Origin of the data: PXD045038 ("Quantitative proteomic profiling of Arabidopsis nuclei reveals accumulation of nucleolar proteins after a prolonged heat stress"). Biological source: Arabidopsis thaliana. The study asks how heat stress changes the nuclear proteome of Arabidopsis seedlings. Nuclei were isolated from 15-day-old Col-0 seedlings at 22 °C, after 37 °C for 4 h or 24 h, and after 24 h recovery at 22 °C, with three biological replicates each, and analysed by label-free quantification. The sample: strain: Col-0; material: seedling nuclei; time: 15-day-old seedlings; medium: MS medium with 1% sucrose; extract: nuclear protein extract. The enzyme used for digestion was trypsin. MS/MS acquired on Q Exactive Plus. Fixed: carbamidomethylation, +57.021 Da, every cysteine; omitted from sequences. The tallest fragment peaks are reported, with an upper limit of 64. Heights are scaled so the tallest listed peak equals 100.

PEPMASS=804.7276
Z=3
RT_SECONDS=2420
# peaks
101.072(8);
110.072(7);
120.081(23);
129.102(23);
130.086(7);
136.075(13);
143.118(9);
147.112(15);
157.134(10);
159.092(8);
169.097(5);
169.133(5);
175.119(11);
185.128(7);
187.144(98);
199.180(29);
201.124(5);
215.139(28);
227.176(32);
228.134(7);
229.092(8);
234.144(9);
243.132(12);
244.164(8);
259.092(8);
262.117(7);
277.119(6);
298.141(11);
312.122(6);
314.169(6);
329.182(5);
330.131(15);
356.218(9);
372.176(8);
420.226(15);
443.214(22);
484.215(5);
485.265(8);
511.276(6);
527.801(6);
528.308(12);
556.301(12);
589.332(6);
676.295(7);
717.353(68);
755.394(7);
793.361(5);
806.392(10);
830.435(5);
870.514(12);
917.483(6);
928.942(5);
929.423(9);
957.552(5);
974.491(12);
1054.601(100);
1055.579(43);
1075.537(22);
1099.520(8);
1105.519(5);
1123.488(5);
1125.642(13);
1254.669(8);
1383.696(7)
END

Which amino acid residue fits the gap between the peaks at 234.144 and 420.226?
Observed difference: 186.082. Matching residue: tryptophan (W). Residue mass: 186.079.

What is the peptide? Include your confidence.
TLNNLDMNHNGITGSIPAEWSK
Reliability: secure

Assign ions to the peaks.
ion	m/z
a2	187.144
y6	717.353
b2	215.139
y1-18	129.102
y10	1075.537
y1	147.112
y3	420.226
y9	974.491
b5	556.301
internal PAE	298.141
y2	234.144
W immonium	159.092
y20(2+)	1099.520
y1-17	130.086
H immonium	110.072
y8	917.483
internal PAEW	484.215
b3	329.182
y7	830.435
y17(2+)	928.942

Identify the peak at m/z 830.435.
Peak m/z 830.435 -> y7: the last 7 residues (IPAEWSK), charge 1+.

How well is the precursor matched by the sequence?
The theoretical value, m/z 804.7253, yields a relative error of +2.9 ppm.

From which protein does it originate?
Polygalacturonase inhibitor 2 (PGIP2, Q9M5J8), residues 263 to 284; the same sequence is also encoded elsewhere (other genes: 4).

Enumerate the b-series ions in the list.
b2, b3 and b5.